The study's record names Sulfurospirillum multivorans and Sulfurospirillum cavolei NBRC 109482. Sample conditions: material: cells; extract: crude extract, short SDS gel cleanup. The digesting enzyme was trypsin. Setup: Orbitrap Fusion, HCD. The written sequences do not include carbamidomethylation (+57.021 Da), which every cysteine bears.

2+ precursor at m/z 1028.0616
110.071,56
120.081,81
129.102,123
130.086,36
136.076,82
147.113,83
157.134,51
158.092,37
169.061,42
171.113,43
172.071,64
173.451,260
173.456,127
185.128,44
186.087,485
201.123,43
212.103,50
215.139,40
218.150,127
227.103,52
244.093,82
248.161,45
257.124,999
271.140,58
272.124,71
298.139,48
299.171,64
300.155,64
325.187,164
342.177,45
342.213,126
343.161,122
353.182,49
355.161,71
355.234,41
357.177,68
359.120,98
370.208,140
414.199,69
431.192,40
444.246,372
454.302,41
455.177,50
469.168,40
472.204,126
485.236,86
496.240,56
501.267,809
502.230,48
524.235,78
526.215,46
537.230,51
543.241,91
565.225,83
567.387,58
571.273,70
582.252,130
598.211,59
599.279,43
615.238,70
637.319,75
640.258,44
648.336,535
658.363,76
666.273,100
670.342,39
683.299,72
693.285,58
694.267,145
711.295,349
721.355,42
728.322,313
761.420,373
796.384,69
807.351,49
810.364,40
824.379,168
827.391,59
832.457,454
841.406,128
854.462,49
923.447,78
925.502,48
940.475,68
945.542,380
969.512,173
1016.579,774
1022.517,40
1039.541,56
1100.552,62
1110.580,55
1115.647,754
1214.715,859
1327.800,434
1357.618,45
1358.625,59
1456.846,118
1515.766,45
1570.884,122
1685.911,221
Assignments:
y1 +K	147.113
y2 +A	218.150
y4 +PE	444.246
y5 +G	501.267
y6 +F	648.336
y7 +L	761.420
y8 +A	832.457
y9 +L	945.542
y10 +A	1016.579
y11 +V	1115.647
y12 +V	1214.715
y13 +I	1327.800
y14 +E	1456.846
y15 +N	1570.884
y16 +D	1685.911
b2 +AN	186.087
b3 +A	257.124
b4 +I	370.208
b5 +D	485.236
b6 +N	599.279
b7 +E	728.322
b8 +I	841.406
b9 +V	940.475
b10 +V	1039.541
b11 +A	1110.580
y1-H2O	129.102
y1-NH3	130.086
y2-NH3	201.123
b2-NH3	169.061
b4-NH3	353.182
b6-NH3	582.252
b7-NH3	711.295
b8-NH3	824.379
b9-NH3	923.447
b10-NH3	1022.517
a2	158.092
a4	342.213
internal AI-CO	157.134
internal VA	171.113
internal AI	185.128
internal PE	227.103
internal NE	244.093
internal PEA	298.139
internal NAI	299.171
internal AID	300.155
internal IDN	343.161
internal GPEA	355.161
internal VALA	355.234
internal NEI	357.177
internal DNE	359.120
internal NAID	414.199
internal FGPE	431.192
internal IDNE	472.204
immonium F	120.081
Likeliest peptide: ANAIDNEIVVALALFGPEAK
How sure: 0.99
Lower-ranked matches: none
Elemental formula: C93H151N23O29
Theoretical neutral mass: 2054.1048 Da
Mass error: +1.9 ppm
Share of listed intensity explained: 77%
Bond coverage: 17 of 19
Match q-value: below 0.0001
Taxon: Sulfurospirillum multivorans
Residues the ladder does not order: A1-N2, P17-E18